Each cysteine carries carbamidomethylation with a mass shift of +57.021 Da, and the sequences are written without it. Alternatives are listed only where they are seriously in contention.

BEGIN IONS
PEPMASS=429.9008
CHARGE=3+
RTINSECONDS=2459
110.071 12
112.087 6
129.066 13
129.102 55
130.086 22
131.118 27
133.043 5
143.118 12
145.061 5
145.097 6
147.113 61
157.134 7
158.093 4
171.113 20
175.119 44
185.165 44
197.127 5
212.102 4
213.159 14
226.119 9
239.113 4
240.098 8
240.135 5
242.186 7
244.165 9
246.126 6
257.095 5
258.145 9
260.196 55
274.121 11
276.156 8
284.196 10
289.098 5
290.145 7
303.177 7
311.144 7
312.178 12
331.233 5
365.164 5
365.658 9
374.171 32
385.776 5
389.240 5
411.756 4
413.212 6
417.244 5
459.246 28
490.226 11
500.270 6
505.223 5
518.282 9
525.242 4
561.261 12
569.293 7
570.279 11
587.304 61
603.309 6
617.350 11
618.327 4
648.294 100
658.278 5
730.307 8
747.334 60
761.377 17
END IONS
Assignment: QQTANKVEIEK (90%)
Matched intensity: 20%
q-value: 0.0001
Protein: Rab GTPase-activating protein 1 (Rabgap1, A2AWA9)
Protein positions: 946-956
Protein's organism: Mus musculus
Observed mass: 1286.681 Da
Interpreted peaks:
y1-18	129.102
y1-17	130.086
y1	147.113
b2-18	239.113
b2-17	240.098
y2-18	258.145
y2	276.156
y3	389.240
y4-18	500.270
y4	518.282
b5-18	525.242
y5	617.350

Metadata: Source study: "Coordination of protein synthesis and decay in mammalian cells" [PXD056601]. Sampled organism(s): Mus musculus. The proteins had been digested by trypsin. The peptide ions were fragmented by HCD; the mass spectrometer was Orbitrap Exploris 480.